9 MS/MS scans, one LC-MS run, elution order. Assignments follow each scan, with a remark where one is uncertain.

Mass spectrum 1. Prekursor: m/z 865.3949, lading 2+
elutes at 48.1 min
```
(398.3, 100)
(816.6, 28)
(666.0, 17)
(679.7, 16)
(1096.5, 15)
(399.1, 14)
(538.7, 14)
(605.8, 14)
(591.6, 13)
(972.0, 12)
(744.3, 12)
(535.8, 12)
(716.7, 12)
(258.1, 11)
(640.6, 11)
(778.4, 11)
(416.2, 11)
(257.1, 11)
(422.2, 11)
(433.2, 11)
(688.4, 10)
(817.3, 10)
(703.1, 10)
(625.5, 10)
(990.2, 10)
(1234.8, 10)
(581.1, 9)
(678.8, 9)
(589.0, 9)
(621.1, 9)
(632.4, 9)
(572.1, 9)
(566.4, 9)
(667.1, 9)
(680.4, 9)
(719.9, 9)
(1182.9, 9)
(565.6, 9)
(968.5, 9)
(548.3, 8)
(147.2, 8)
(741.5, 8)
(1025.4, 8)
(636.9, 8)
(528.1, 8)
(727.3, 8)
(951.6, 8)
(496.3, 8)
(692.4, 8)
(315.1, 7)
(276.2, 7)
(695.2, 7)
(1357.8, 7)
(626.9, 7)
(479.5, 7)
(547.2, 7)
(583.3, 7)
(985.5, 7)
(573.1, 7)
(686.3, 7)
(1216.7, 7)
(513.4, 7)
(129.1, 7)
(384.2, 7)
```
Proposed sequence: RSAT(ph)PANSSNGANFQK
How sure: 90%
Could also be: n/a
Modifications: phosphorylation on T4
Calculated mass: 1728.7581 Da
Intensity explained: 46%
From protein: ADP-ribosylation factor GTPase-activating protein GCS1 (GCS1, P35197)
Neutral mass: 1728.775 Da
Stretches of unproven order: R1-A3, P5-N13, F14-Q15
Annotated peaks: 147.2 [y1], 257.1 [y2-H2O], 258.1 [y2-NH3], 315.1 [b3], 384.2 [b8-H3PO4++], 398.3 [b4-H3PO4], 399.1 [b4-H3PO4 isotope], 422.2 [y3], 433.2 [y8++ or b8++], 496.3 [b4], 513.4 [b11-H3PO4++], 566.4 [b6-H3PO4], 605.8 [b13-H3PO4++], 680.4 [b7-H3PO4], 695.2 [y14-H3PO4++], 778.4 [y7 or b7], 816.6 [prec-H3PO4++], 968.5 [b10-H3PO4], 1025.4 [b11-H3PO4], 1096.5 [b12-H3PO4], 1216.7 [y12-H2O], 1234.8 [y12], 1357.8 [b14-H3PO4]

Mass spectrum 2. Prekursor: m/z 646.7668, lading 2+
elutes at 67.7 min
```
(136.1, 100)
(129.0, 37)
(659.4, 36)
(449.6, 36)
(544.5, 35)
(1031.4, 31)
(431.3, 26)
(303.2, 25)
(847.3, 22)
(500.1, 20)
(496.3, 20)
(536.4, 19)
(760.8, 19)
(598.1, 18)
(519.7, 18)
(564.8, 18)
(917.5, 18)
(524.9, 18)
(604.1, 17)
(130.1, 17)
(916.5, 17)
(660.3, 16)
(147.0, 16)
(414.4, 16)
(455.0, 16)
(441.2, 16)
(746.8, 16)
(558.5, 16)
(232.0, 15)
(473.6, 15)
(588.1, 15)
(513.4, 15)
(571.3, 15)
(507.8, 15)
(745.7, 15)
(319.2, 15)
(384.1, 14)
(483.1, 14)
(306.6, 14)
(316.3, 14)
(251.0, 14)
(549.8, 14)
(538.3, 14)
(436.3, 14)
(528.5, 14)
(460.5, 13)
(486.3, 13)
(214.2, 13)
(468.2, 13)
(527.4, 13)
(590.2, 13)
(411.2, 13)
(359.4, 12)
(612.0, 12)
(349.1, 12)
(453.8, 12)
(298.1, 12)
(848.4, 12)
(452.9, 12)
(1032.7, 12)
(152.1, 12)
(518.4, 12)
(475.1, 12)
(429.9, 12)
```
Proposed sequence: YDS(ph)STDLQAGR
How sure: 70%
Could also be: YDSS(ph)TDLQAGR 20%
From protein: Protein SQS1 (SQS1, P53866)
Neutral mass: 1291.519 Da
Annotated peaks (first sequence): 214.2 [y2-H2O], 232.0 [y2], 251.0 [a2], 303.2 [y3], 431.3 [y4], 507.8 [y9++], 544.5 [y5], 659.4 [y6], 660.3 [y6 isotope], 847.3 [y8], 848.4 [y8 isotope], 916.5 [y9-H3PO4], 1031.4 [y10-H3PO4]

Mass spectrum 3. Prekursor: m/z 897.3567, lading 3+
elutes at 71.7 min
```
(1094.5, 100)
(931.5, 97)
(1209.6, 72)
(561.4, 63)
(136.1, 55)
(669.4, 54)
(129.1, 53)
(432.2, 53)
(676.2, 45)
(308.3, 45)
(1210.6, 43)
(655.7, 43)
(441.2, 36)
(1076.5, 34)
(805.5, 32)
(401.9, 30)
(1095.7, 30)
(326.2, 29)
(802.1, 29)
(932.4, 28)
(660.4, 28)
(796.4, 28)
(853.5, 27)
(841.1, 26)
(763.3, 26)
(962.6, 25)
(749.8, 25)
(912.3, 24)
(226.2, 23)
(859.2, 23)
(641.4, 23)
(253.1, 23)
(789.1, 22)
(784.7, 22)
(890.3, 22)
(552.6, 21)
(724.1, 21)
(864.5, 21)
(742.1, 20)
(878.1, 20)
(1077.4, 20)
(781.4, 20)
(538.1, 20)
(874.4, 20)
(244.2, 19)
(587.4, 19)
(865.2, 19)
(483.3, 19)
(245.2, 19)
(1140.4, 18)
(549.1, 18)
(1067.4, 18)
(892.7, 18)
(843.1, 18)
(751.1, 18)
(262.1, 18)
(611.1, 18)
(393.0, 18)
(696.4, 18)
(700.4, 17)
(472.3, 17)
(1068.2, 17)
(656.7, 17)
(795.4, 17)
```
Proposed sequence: GMHDNNGADLDDKDYGS(ph)EDEAVSR
How sure: 99%
Could also be: n/a
Modifications: phosphorylation on S17
Calculated mass: 2689.0235 Da
Intensity explained: 51%
From protein: Something about silencing protein 10 (SAS10, Q12136)
Neutral mass: 2689.048 Da
Stretches of unproven order: G1-H3, N5-G7, A8-D9, L10-D11, D12-D14, Y15-S17, A21-V22, S23-R24
Annotated peaks: 136.1 [immonium Y], 244.2 [y2-H2O], 262.1 [y2], 326.2 [b3], 432.2 [y4], 441.2 [b4], 561.4 [y5], 655.7 [y17+++], 669.4 [b6 or y12-H3PO4++], 676.2 [y6], 749.8 [b14++], 784.7 [y14-H3PO4++], 805.5 [y7], 841.1 [y15-H3PO4++], 874.4 [y8-H3PO4], 890.3 [y15++], 912.3 [b9], 931.5 [y9-H3PO4], 932.4 [y9-H3PO4 isotope], 962.6 [y18-H3PO4++], 1076.5 [y20-H3PO4++], 1094.5 [y10-H3PO4], 1140.4 [b11], 1209.6 [y11-H3PO4 or b23-H3PO4++]

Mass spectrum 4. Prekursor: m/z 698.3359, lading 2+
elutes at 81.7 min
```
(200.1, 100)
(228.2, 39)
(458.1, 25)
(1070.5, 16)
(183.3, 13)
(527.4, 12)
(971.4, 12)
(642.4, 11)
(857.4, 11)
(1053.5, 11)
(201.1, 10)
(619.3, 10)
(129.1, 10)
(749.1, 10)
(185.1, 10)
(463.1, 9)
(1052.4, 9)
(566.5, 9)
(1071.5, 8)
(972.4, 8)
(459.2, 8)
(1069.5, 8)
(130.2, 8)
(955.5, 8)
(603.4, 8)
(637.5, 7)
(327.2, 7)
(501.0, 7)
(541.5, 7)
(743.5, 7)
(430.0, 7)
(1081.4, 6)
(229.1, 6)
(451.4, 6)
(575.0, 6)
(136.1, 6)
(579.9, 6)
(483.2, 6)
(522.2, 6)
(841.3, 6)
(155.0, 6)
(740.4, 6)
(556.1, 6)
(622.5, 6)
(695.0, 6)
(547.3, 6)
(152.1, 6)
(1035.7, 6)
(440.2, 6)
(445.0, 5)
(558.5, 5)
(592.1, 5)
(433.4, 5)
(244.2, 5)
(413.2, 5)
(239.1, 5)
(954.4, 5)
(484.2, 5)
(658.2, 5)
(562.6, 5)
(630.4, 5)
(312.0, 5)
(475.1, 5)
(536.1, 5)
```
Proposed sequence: NIVNNTDS(ph)PTLK
How sure: 95%
Could also be: n/a
Modifications: phosphorylation on S8
Calculated mass: 1394.6443 Da
Intensity explained: 52%
From protein: Guanine nucleotide exchange factor LTE1 (LTE1, P07866)
Neutral mass: 1394.657 Da
Stretches of unproven order: N1-I2, D7-S8, P9-K12
Annotated peaks: 129.1 [y1-H2O], 200.1 [a2], 228.2 [b2], 327.2 [b3], 413.2 [a4], 458.1 [y4], 459.2 [y4 isotope], 527.4 [y5-H3PO4 or a5], 642.4 [y6-H3PO4], 740.4 [y6], 743.5 [y7-H3PO4], 841.3 [y7], 857.4 [y8-H3PO4], 955.5 [y8], 971.4 [y9-H3PO4], 972.4 [y9-H3PO4 isotope], 1052.4 [y9-NH3], 1069.5 [y9], 1070.5 [y10-H3PO4], 1071.5 [y10-H3PO4 isotope]

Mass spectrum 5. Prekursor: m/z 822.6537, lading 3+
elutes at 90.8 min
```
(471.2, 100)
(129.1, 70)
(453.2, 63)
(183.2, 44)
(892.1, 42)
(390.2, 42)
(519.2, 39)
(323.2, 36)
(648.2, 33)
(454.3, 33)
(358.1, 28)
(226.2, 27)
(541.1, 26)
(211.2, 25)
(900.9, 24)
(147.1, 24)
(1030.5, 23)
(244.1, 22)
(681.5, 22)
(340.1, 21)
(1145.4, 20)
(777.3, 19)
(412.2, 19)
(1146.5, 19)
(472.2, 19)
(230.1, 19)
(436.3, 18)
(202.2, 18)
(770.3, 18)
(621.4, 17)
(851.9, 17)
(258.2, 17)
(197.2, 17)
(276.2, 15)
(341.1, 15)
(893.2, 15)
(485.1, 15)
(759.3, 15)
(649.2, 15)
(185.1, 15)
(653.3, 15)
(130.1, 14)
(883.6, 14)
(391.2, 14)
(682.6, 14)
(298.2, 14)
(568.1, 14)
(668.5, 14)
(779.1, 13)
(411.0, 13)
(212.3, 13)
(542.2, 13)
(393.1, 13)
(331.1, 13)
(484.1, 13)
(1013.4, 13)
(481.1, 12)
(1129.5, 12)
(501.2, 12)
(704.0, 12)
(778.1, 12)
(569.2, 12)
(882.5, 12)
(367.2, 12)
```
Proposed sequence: DNKLPLSNENDS(ph)S(ph)DEEENEK
How sure: 45%
Could also be: DNKLPLS(ph)NENDSS(ph)DEEENEK 30%; DNKLPLS(ph)NENDS(ph)SDEEENEK 25%
From protein: Periodic tryptophan protein 2 (PWP2, P25635)
Neutral mass: 2464.939 Da
Annotated peaks (first sequence): 129.1 [y1-H2O], 147.1 [y1], 230.1 [b2], 276.2 [y2], 340.1 [b3-H2O], 358.1 [b3], 390.2 [y3], 391.2 [y3 isotope], 453.2 [b4-H2O], 471.2 [b4], 472.2 [b4 isotope], 501.2 [y4-H2O], 519.2 [y4], 648.2 [y5], 649.2 [y5 isotope], 759.3 [y6-H2O], 777.3 [y6], 778.1 [y6 isotope], 882.5 [b8], 900.9 [y15-H3PO4++ or b15-H2O++]

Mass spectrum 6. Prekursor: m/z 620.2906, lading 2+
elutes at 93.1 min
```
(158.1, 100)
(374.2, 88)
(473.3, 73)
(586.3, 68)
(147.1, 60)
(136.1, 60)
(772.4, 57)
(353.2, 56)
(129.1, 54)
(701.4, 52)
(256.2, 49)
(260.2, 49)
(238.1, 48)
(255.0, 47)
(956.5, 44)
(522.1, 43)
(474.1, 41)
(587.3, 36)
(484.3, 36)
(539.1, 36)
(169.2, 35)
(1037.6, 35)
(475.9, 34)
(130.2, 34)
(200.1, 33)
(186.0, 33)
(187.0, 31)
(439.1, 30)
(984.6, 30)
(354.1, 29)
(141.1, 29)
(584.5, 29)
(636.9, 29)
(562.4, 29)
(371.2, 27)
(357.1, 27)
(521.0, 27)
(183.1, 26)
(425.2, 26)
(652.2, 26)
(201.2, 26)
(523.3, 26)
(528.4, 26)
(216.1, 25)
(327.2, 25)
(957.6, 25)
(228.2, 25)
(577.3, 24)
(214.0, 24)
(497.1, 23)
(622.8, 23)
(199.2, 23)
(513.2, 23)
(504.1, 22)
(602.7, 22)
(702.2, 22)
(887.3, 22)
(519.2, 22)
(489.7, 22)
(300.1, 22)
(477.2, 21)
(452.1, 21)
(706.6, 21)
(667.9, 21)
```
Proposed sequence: NAS(ph)DADIVNIK
How sure: 99%
Could also be: n/a
Modifications: phosphorylation on S3
Calculated mass: 1238.5544 Da
Intensity explained: 40%
From protein: Protein LDB16 (LDB16, P25587)
Neutral mass: 1238.567 Da
Stretches of unproven order: N1-A2
Annotated peaks: 129.1 [y1-H2O], 147.1 [y1], 158.1 [a2], 186.0 [b2], 255.0 [b3-H3PO4], 260.2 [y2], 353.2 [b3], 357.1 [y3-NH3], 374.2 [y3], 473.3 [y4], 539.1 [b5], 586.3 [y5], 701.4 [y6], 702.2 [y6 isotope], 772.4 [y7], 956.5 [y9-H3PO4], 957.6 [y9-H3PO4 isotope]

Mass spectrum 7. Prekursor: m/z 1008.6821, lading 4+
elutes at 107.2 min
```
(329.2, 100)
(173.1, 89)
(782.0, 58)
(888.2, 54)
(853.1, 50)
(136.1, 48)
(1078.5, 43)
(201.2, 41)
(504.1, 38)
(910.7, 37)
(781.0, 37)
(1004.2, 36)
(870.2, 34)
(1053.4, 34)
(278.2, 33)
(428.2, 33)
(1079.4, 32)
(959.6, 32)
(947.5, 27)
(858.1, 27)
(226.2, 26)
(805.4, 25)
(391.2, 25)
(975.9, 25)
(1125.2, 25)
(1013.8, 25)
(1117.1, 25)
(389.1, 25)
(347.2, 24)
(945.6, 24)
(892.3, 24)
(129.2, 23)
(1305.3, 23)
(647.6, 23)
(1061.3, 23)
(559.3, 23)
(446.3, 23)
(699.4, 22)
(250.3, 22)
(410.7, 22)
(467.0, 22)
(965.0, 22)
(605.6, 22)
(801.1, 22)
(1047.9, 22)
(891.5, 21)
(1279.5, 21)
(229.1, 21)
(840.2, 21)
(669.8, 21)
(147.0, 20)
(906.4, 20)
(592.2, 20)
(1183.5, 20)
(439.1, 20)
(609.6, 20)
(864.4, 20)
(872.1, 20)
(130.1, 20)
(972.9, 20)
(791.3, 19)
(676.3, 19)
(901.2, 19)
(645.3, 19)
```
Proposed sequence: SIQVYNSNNAANYNDDQDDADERDLLGDDDGDDLEK
How sure: 90%
Could also be: n/a
Modifications: none
Calculated mass: 4030.6696 Da
Intensity explained: 38%
From protein: DNA replication licensing factor MCM3 (MCM3, P24279)
Neutral mass: 4030.699 Da
Stretches of unproven order: S1-I2, Y5-D16, Q17-D18, D19-A20, E22-L26, G27-D28, G31-D32, L34-E35
Annotated peaks: 129.2 [y1-H2O], 136.1 [immonium Y], 147.0 [y1], 173.1 [a2], 201.2 [b2], 329.2 [b3], 389.1 [y3], 428.2 [b4], 504.1 [y4], 676.3 [y6], 791.3 [y7], 853.1 [y15++], 906.4 [y8], 910.7 [y16++], 1013.8 [b18++], 1061.3 [y19++ or y10-NH3], 1078.5 [y10], 1079.4 [y10 isotope], 1125.2 [y20++]

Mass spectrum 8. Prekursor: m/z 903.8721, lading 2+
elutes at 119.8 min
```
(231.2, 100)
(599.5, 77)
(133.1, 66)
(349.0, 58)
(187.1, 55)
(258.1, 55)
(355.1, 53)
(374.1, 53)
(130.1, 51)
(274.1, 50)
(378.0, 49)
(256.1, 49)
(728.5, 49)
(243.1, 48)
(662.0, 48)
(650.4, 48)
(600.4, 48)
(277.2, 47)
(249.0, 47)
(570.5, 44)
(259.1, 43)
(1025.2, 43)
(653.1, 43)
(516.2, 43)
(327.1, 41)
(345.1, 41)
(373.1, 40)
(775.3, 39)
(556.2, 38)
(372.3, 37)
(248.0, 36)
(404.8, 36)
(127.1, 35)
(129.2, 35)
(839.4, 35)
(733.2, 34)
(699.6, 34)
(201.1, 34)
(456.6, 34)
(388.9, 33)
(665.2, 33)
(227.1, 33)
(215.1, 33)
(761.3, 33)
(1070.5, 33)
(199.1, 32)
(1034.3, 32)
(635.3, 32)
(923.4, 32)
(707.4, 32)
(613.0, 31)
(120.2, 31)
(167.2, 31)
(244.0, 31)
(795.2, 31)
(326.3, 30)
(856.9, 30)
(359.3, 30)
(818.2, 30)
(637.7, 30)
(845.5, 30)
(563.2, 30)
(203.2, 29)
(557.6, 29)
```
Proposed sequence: KNTPENGS(ph)LFEFDDN
How sure: 80%
Could also be: KNT(ph)PENGSLFEFDDN 20%
From protein: 66 kDa U4/U6.U5 small nuclear ribonucleoprotein component (SNU66, Q12420)
Neutral mass: 1805.730 Da
Annotated peaks (first sequence): 120.2 [immonium F], 133.1 [y1], 215.1 [a2], 243.1 [b2], 248.0 [y2], 923.4 [b9-H3PO4], 1070.5 [b10-H3PO4]

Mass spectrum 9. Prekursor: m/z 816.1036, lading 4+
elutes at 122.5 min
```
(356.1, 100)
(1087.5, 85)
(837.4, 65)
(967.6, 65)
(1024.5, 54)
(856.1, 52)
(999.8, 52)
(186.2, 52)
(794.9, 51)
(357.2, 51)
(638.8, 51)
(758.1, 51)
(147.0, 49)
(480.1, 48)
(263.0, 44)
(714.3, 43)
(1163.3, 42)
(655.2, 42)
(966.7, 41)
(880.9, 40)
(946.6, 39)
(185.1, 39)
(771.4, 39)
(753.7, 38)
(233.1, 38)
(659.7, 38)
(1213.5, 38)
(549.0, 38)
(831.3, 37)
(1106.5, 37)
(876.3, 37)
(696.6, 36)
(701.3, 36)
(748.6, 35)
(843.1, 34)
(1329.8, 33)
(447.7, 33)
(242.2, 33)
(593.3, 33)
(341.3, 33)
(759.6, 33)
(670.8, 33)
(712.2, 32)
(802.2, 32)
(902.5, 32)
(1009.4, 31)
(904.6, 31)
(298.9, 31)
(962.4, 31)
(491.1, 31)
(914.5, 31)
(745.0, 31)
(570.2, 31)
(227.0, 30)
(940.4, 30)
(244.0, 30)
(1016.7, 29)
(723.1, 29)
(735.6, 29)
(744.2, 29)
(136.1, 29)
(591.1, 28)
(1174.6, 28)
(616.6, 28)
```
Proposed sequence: EMLQANAMGLRDEEAPS(ph)ENEEDELFGEK
How sure: 90%
Could also be: n/a
Modifications: phosphorylation on S17
Calculated mass: 3260.3527 Da
Intensity explained: 17%
From protein: Transcription initiation factor IIF subunit alpha (TFG1, P41895)
Neutral mass: 3260.385 Da
Stretches of unproven order: E1-A7, M8-E14, A15-S17, E18-E23, F25-E27
Annotated peaks: 147.0 [y1], 233.1 [a2], 244.0 [b2-NH3], 480.1 [y4], 593.3 [y5], 758.1 [b7], 794.9 [b14++], 837.4 [y7 or y14++], 962.4 [b17++], 966.7 [y16++ or y8]

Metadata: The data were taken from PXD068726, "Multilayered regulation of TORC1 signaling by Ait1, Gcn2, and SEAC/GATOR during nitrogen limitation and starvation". The sample comes from Saccharomyces cerevisiae. The peptides result from digestion with trypsin. Run on Orbitrap Fusion Lumos. Expect fragment mass errors of up to 0.5 m/z.